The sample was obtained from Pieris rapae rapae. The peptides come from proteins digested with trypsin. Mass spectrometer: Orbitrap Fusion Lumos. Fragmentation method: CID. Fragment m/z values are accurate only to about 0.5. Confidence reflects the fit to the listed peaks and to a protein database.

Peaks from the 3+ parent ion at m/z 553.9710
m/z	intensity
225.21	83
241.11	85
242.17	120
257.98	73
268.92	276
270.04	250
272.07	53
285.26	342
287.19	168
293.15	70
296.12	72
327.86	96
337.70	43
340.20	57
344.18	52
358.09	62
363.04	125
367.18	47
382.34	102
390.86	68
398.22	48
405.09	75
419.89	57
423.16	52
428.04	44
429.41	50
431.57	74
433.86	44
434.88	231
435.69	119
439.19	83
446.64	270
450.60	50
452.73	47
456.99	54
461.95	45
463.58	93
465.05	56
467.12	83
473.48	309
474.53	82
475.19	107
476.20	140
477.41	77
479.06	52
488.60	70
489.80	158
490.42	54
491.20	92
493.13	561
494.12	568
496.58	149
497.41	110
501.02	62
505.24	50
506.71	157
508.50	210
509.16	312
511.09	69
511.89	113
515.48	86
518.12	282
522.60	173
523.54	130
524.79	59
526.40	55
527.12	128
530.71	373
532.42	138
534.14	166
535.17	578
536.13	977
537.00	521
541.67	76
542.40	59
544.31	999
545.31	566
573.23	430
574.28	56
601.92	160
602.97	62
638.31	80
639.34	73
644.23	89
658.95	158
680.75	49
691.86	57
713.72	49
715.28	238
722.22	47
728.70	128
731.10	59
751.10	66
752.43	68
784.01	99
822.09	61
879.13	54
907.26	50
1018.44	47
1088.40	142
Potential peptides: {"(+57.02)-LHFFIPGFAPLTSR": "weak"}
Measured neutral mass: 1658.891 Da
Fragment matches: y5^2 (287.19) | y3 (363.04) | y9^2 (473.48) | y4 (476.20) | b8^2 (509.16) | b9-H2O^2 (535.17) | b9^2 (544.31) | y5 (573.23) | y5 isotope (574.28) | y6 (644.23) | b5 (715.28)